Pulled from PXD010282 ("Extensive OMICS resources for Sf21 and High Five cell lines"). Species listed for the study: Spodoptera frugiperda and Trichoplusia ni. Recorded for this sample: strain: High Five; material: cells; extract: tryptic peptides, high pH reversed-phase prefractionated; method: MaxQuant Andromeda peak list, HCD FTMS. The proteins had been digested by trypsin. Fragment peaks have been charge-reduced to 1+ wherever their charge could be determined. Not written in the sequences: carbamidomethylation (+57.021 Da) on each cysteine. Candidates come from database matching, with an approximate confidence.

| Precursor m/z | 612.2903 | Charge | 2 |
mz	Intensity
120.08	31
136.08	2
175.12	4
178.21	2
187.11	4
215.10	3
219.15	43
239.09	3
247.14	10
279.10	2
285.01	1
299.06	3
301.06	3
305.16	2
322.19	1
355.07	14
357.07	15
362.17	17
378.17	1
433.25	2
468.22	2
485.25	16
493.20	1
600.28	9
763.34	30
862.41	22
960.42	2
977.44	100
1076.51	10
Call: FVDVYDYFR - 99%
Molecular formula: C60H78N12O16
Share of listed intensity explained: 87%
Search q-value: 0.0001
Precursor neutral mass: 1222.566 Da
Peak annotations: 977.44 -> y_7; 219.15 -> a_2; 120.08 -> Imm-F; 763.34 -> y_5; 862.41 -> y_6; 362.17 -> b_3; 485.25 -> y_3; 247.14 -> b_2; 1076.51 -> y_8; 600.28 -> y_4; 175.12 -> y_1; 187.11 -> internal VD-CO; 215.10 -> internal VD; 960.42 -> y_7-NH3; 305.16 -> y_2-NH3; 468.22 -> y_3-NH3; 136.08 -> Imm-Y; 279.10 -> internal YD; 378.17 -> internal DVY; 322.19 -> y_2